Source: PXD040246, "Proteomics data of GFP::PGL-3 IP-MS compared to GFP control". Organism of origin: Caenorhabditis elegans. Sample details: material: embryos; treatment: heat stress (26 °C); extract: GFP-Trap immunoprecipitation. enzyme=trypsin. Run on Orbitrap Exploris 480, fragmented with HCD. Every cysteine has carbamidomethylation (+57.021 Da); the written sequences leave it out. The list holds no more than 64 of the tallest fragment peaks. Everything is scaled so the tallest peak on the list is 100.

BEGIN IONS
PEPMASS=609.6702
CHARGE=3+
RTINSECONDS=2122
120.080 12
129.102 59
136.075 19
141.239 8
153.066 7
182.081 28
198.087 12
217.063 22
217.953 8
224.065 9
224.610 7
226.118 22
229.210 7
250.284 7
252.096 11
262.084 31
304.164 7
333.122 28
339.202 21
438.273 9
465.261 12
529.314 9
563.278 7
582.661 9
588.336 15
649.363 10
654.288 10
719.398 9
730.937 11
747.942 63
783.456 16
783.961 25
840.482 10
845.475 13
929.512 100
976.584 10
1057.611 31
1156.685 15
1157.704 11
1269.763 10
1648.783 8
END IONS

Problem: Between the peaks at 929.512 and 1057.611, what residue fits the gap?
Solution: The spacing comes out at 128.099. That corresponds to lysine (K), residue mass 128.095.

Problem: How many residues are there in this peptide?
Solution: 16 residues in total.

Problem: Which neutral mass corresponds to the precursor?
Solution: The value is 1825.989 Da, the product of (m/z − 1.00728) and 3.

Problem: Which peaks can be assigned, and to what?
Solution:
m/z 929.512: y8
m/z 747.942: y13(2+)
m/z 262.084: b2
m/z 1057.611: y9
m/z 333.122: b3
m/z 182.081: y1
m/z 783.961: y14(2+)+i
m/z 226.118: internal PQ
m/z 339.202: internal PQI
m/z 136.075: imm. Y
m/z 783.456: y14(2+)
m/z 1156.685: y10
m/z 588.336: parent-CH4SO(3+)
m/z 198.087: b2-CH4SO
m/z 465.261: y8(2+)
m/z 654.288: b6-NH3
m/z 1269.763: y11
m/z 840.482: y15(2+)
m/z 529.314: y9(2+)
m/z 438.273: internal PQIV
m/z 563.278: y5

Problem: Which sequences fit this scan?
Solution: M[+15.9949]NAPQIVKPIRPGQVY (prob. 99%)

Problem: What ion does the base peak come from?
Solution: Peak at m/z 929.512, assigned y8: the last 8 residues (PIRPGQVY), charge 1+.

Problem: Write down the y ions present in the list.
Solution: y1, y5, y8, y9, y10, y11, y13, y14 and y15.